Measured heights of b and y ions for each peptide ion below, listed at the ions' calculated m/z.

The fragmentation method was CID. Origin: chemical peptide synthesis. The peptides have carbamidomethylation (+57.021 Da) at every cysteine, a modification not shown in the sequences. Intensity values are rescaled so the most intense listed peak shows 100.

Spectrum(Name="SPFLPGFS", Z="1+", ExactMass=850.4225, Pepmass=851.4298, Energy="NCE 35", x=np.array([253.12, 332.16, 407.19, 445.24, 520.28, 542.30, 599.32, 667.34, 746.39, 764.40]), i=np.array([2, 10, 100, 19, 15, 3, 4, 2, 52, 2]), label=["y2", "b3", "y4", "b4", "y5", "b5", "b6", "y6", "b7", "y7"])

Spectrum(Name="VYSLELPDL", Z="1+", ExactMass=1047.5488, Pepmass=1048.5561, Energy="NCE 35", x=np.array([344.18, 457.27, 586.31, 592.30, 699.39, 705.38, 786.42, 802.43, 917.46]), i=np.array([6, 15, 2, 10, 3, 100, 5, 3, 7]), label=["y3", "y4", "y5", "b5", "y6", "b6", "y7", "b7", "b8"])

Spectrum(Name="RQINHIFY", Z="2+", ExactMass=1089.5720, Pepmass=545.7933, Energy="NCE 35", x=np.array([256.65, 285.17, 325.18, 329.15, 381.72, 398.25, 403.71, 442.23, 455.26, 512.29, 649.35, 762.44, 806.42, 934.48]), i=np.array([6, 81, 50, 38, 69, 12, 88, 6, 100, 19, 38, 50, 38, 12]), label=["b4 2+", "b2", "b5 2+", "y2", "b6 2+", "b3", "y6 2+", "y3", "b7 2+", "b4", "b5", "b6", "y6", "y7"])

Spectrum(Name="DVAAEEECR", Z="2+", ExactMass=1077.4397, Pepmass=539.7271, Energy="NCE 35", x=np.array([175.12, 215.10, 286.14, 335.15, 357.18, 361.64, 397.16, 432.68, 464.19, 482.21, 486.22, 593.23, 615.26, 722.28, 744.30, 793.31, 864.35, 904.34]), i=np.array([4, 38, 43, 13, 32, 3, 2, 62, 20, 4, 27, 46, 13, 73, 8, 65, 100, 8]), label=["y1", "b2", "b3", "y2", "b4", "y5 2+", "y6 2+", "y7 2+", "y3", "y8 2+", "b5", "y4", "b6", "y5", "b7", "y6", "y7", "b8"])

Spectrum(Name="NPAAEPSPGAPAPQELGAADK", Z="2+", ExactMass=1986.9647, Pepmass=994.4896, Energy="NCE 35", x=np.array([354.18, 461.24, 483.22, 574.32, 661.34, 667.30, 703.36, 753.38, 817.90, 821.38, 853.42, 888.94, 892.42, 928.47, 937.47, 1060.51, 1096.56, 1167.60, 1224.62, 1285.62, 1321.67, 1408.71, 1414.66, 1505.76, 1527.74, 1634.80, 1655.80, 1705.84, 1726.84, 1841.87]), i=np.array([3, 3, 17, 2, 6, 9, 2, 20, 4, 2, 6, 3, 18, 19, 18, 10, 45, 4, 3, 1, 43, 4, 3, 100, 6, 10, 2, 5, 2, 2]), label=["b4", "y5", "b5", "y6", "y14 2+", "b7", "y7", "y16 2+", "y17 2+", "b9", "y18 2+", "y19 2+", "b10", "y9", "y20 2+", "b12", "y11", "y12", "y13", "b14", "y14", "y15", "b15", "y16", "b16", "y17", "b18", "y18", "b19", "b20"])

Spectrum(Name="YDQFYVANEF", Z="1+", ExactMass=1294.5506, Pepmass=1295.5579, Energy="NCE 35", x=np.array([554.22, 579.28, 717.29, 742.34, 816.36, 887.39, 889.41, 1001.44, 1017.47, 1130.48]), i=np.array([2, 6, 11, 8, 32, 25, 3, 16, 6, 100]), label=["b4", "y5", "b5", "y6", "b6", "b7", "y7", "b8", "y8", "b9"])

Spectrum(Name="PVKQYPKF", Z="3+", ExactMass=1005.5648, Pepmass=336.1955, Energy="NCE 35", x=np.array([166.09, 196.12, 197.13, 227.14, 277.65, 294.18, 308.68, 325.22, 357.20, 391.23, 405.73, 421.25, 453.28, 455.26, 554.30, 616.35, 682.36, 713.40]), i=np.array([37, 6, 12, 6, 6, 6, 52, 21, 4, 77, 30, 100, 7, 78, 12, 8, 4, 2]), label=["y1", "y3 2+", "b2", "b4 2+", "y4 2+", "y2", "b5 2+", "b3", "b6 2+", "y3", "y6 2+", "b7 2+", "b4", "y7 2+", "y4", "b5", "y5", "b6"])

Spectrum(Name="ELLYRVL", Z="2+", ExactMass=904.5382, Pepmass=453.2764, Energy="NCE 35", x=np.array([132.10, 231.17, 243.13, 332.21, 338.19, 356.22, 387.27, 388.76, 519.28, 550.33, 663.42, 675.38, 774.45, 776.50]), i=np.array([13, 12, 12, 35, 30, 7, 100, 5, 2, 56, 27, 4, 11, 2]), label=["y1", "y2", "b2", "y5 2+", "b5 2+", "b3", "y3", "y6 2+", "b4", "y4", "y5", "b5", "b6", "y6"])

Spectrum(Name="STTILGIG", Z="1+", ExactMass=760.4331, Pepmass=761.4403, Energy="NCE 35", x=np.array([359.23, 403.22, 472.31, 516.30, 573.36, 674.41, 686.41]), i=np.array([4, 2, 4, 16, 16, 3, 100]), label=["y4", "b4", "y5", "b5", "y6", "y7", "b7"])